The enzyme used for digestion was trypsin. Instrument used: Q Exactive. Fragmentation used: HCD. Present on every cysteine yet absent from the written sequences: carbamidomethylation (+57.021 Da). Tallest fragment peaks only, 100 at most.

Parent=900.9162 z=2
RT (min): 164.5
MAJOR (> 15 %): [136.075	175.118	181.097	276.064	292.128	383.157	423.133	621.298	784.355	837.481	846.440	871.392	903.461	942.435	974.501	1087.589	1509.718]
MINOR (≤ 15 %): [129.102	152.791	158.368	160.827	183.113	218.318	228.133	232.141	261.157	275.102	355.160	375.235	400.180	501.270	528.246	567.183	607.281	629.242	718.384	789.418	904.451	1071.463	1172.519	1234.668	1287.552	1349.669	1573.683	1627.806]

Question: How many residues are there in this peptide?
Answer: Residue count: 16.

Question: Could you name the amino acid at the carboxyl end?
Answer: Arginine, symbol R.

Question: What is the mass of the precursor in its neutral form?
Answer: It is 1799.818 Da, since (m/z − 1.00728) × 2 gives that value.

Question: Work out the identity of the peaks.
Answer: 175.12 y1+ +R, 375.24 y3+ +SI, 718.38 y6+ +TQN, 789.42 y7+ +A, 846.44 y8+ +G, 903.46 y9+ +G, 974.50 y10+ +A, 1087.59 y11+ +I, 1349.67 y13+ +DF, 1509.72 y14+ +C, 292.13 b2+ +YQ, 567.18 b4+ +CD, 275.10 b2-NH3+, 261.16 int. FI, 276.06 int. CD, 423.13 int. CDF, 136.08 imm(Y)

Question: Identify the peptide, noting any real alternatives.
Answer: YQCDFIAGGATQNSIR - secure

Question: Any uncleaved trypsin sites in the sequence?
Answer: Zero missed sites.

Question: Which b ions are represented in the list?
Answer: b2 and b4.

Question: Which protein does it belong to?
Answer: Adenosine kinase (TRIADDRAFT_50549, B3S1W1, Trichoplax adhaerens), residues 58 to 73.